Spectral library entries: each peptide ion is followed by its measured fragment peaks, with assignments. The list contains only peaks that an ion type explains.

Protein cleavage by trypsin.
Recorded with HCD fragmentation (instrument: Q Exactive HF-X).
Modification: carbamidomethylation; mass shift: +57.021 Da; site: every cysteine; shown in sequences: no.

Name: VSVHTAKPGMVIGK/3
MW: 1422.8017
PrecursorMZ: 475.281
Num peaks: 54
104.05 118 immonium M
110.07 603 immonium H
129.10 999 y1-H2O+
130.09 260 y1-NH3+
147.11 296 y1+
155.08 85 internal PG
159.11 424 y3++
169.10 70 b2-H2O+
186.13 157 y2-H2O+
187.11 378 b2+
204.14 526 y2+
209.14 60 internal VH-CO
237.14 219 internal VH
239.12 215 internal HT
268.17 98 b3-H2O+
286.13 114 internal PGM
288.14 61 internal GMV
306.16 83 internal SVH-H2O
317.22 297 y3+
324.17 170 internal SVH
338.19 75 internal VHT
351.21 611 y7++
380.22 427 y11+++
385.20 201 internal PGMV
395.25 107 a4+
413.25 113 y12+++
415.26 74 y8++
416.29 108 y4+
423.24 127 b4+
425.22 94 internal SVHT
438.25 83 internal HTAK
442.26 242 y9-NH3++
469.28 68 precursor-H2O+++
496.26 92 b10-NH3++
498.28 100 internal PGMVI
501.30 208 y10++
504.78 90 b10++
506.28 76 b5-H2O+
524.29 111 b5+
547.33 84 y5+
554.31 66 b11++
560.83 284 y11-H2O++
569.83 431 y11++
577.32 97 b6-H2O+
595.33 85 b6+
604.36 241 y6+
610.36 60 y12-H2O++
619.37 103 y12++
653.88 84 y13-H2O++
662.88 333 y13++
701.41 574 y7+
829.51 69 y8+
900.54 100 y9+
1001.60 158 y10+
How sure: near certain, 99%

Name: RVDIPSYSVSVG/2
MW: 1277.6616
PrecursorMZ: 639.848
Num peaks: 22
136.08 728 immonium Y
175.11 343 y2+
262.14 152 y3+
328.19 120 internal VDI
371.21 300 b3+
407.22 259 b7-H2O++
450.74 594 b8-H2O++
459.74 327 b8++
484.29 862 b4+
500.27 114 b9-H2O++
543.79 239 b10-H2O++
552.80 147 b10++
650.37 231 b6-H2O+
668.38 472 b6+
803.46 113 a7+
831.45 840 b7+
900.47 578 b8-H2O+
918.48 627 b8+
989.55 349 a9+
1017.55 326 b9+
1086.57 999 b10-H2O+
1104.59 393 b10+
How sure: near certain, 99%

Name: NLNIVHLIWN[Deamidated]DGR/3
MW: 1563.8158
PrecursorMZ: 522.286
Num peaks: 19
110.07 183 immonium H
159.09 159 immonium W
175.12 142 y1+
200.14 999 a2+
211.11 63 b2-NH3+
228.14 401 b2+
232.14 420 y2+
316.13 66 y5-NH3++
347.17 304 y3+
350.22 95 internal IVH
462.20 274 y4+
464.27 89 internal NIVH
506.26 229 y8++
555.80 75 y9++
648.28 446 y5+
669.36 199 y11++
761.37 245 y6+
874.45 229 y7+
1011.51 182 y8+
How sure: near certain, 99%

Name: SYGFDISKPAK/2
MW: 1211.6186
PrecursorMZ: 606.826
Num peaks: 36
120.08 97 immonium F
129.10 125 y1-H2O+
130.09 40 y1-NH3+
136.08 294 immonium Y
147.11 95 y1+
177.10 67 internal GF-CO
201.13 19 y2-NH3+
205.10 37 internal GF
216.14 99 internal SK
218.15 26 y2+
221.10 13 internal YG
223.11 999 a2+
235.11 16 internal FD-CO
251.11 231 b2+
263.11 21 internal FD
297.20 22 y3-H2O+
308.13 174 b3+
315.21 217 y3+
316.16 14 internal DIS
320.13 96 internal GFD
379.73 17 y7++
443.30 45 y4+
453.26 29 y8++
481.77 105 y9++
483.19 16 internal YGFD
512.33 11 y5-H2O+
530.34 115 y5+
552.22 15 b5-H2O+
563.31 47 y10++
570.23 25 b5+
643.42 95 y6+
758.45 171 y7+
905.52 61 y8+
944.53 15 y9-H2O+
962.54 303 y9+
1048.53 32 b10-H2O+
How sure: near certain, 99%

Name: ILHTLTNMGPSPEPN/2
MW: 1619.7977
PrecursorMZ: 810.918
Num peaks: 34
110.07 20 immonium H
133.06 46 y1+
199.11 18 internal PE-CO
212.11 10 y2-H2O+
213.09 59 y2-NH3+
227.11 73 internal PE
230.12 999 y2+
239.12 23 internal HT
324.16 16 internal PEP
364.24 30 b3+
411.19 18 internal PSPE
438.20 32 y4-H2O+
439.19 11 y4-NH3+
447.28 10 b4-H2O+
456.21 116 y4+
465.29 31 b4+
560.37 24 b5-H2O+
578.38 31 b5+
640.30 26 y6+
661.42 19 b6-H2O+
679.43 30 b6+
697.32 39 y7+
775.46 25 b7-H2O+
896.52 11 a8+
906.50 15 b8-H2O+
924.51 109 b8+
963.52 13 b9-H2O+
981.53 81 b9+
1147.61 46 b11-H2O+
1165.62 80 b11+
1363.72 23 a13+
1373.71 18 b13-H2O+
1374.69 29 b13-NH3+
1391.72 149 b13+
How sure: near certain, 99%